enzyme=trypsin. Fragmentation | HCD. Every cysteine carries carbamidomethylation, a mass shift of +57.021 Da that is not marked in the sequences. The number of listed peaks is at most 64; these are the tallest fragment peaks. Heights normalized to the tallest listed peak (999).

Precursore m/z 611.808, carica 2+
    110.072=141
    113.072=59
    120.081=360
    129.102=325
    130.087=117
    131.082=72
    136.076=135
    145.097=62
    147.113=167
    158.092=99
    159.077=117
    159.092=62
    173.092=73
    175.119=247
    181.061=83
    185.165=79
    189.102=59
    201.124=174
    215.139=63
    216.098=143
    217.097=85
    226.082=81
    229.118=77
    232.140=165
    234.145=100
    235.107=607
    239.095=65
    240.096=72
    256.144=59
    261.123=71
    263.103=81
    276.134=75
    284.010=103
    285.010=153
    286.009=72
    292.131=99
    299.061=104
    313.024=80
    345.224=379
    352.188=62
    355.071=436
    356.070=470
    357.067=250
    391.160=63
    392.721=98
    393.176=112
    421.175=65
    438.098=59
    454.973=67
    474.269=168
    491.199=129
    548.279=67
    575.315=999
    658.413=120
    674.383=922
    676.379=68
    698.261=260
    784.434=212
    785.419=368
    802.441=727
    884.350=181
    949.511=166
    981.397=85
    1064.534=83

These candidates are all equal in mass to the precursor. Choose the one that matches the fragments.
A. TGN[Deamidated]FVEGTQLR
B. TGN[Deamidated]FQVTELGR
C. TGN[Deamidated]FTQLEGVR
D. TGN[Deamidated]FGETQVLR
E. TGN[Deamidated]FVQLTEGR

The peptide is TGN[Deamidated]FQVTELGR (B). Ion types: b and y; matched: 7 for A, 11 for B, 6 for C, 6 for D and 9 for E.

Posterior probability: 99%
Interpreted peaks:
| m/z | ion |
|---|---|
| 120.081 | imm(F) |
| 131.082 | a2 |
| 158.092 | y1-NH3 |
| 159.077 | b2 |
| 175.119 | y1 |
| 201.124 | int VT |
| 232.140 | y2 |
| 235.107 | int N[Deamidated]F-CO |
| 263.103 | int N[Deamidated]F |
| 276.134 | int FQ |
| 345.224 | y3 |
| 391.160 | int N[Deamidated]FQ |
| 392.721 | y7-H2O^2 |
| 393.176 | a4 |
| 421.175 | b4 |
| 474.269 | y4 |
| 575.315 | y5 |
| 674.383 | y6 |
| 784.434 | y7-H2O |
| 785.419 | y7-NH3 |
| 802.441 | y7 |
| 949.511 | y8 |
| 1064.534 | y9 |